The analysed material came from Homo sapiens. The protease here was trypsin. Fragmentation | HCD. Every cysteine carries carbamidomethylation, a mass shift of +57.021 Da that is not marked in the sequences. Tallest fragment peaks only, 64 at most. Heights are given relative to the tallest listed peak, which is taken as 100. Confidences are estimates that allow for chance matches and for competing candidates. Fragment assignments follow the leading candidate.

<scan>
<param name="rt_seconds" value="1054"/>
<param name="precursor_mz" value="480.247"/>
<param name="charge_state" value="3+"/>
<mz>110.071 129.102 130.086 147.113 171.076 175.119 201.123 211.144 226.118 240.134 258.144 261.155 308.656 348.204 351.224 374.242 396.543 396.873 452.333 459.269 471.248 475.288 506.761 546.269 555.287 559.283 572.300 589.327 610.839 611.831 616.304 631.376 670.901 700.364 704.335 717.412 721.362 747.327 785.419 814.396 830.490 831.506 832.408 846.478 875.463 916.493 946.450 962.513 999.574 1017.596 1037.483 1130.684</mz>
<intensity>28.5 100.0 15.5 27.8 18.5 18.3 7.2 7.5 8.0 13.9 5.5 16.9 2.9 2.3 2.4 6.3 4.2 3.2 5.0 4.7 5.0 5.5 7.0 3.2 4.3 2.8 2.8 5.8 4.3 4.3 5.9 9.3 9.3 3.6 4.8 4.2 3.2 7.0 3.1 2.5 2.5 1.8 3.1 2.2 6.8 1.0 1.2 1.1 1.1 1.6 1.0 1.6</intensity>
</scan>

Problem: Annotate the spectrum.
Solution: [(147.11, "y1"), (261.16, "y2"), (374.24, "y3"), (475.29, "y4"), (589.33, "y5"), (875.46, "y8"), (506.76, "y9++"), (611.83, "y11++"), (129.10, "y1-H2O"), (130.09, "y1-NH3"), (572.30, "y5-NH3"), (700.36, "y6-NH3"), (546.27, "b5-H2O"), (704.34, "b7-H2O"), (348.20, "int PLH"), (110.07, "imm(H)")]

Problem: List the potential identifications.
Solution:
1) ESPLHGTQNTINK - firm, 99%

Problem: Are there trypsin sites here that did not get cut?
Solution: None.

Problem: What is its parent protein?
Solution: Avidin (AVD, P02701, Gallus gallus), residues 70 to 82.